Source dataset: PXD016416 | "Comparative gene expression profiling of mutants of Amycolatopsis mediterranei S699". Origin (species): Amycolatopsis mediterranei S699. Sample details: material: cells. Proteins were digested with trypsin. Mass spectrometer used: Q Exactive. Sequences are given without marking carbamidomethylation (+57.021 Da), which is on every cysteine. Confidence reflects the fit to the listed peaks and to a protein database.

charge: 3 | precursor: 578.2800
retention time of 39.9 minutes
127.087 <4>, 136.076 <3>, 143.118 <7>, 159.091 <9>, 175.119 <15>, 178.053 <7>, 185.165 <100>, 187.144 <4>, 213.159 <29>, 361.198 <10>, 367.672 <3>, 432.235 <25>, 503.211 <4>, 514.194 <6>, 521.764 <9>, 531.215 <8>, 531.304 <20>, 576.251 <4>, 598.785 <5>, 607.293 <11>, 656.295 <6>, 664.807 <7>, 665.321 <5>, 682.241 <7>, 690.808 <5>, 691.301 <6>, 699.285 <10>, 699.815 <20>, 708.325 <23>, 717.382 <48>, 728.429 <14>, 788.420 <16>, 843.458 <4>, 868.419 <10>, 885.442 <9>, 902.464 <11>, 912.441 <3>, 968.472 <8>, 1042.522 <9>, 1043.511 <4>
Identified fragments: y1+ +R = 175.119 | y6+ = 728.429 | y7+ +D = 843.458 | b5+ = 576.251 | b8++ +WQD = 503.211 | W immonium = 159.091
Plausible peptides:
1. HVSHDWQDPLETIR (0.90)
Mods: none
Chemical formula: C76H113N23O24
Monoisotopic mass: 1731.8329 Da
Precursor error: -8.5 ppm
Intensity explained: 10%
Bond coverage: 4 of 13
Source protein: Chaperone protein HtpG (htpG, A0A9R0NYC8)
Residues: 253-266
Species: Amycolatopsis mediterranei
Precursor neutral mass: 1731.818 Da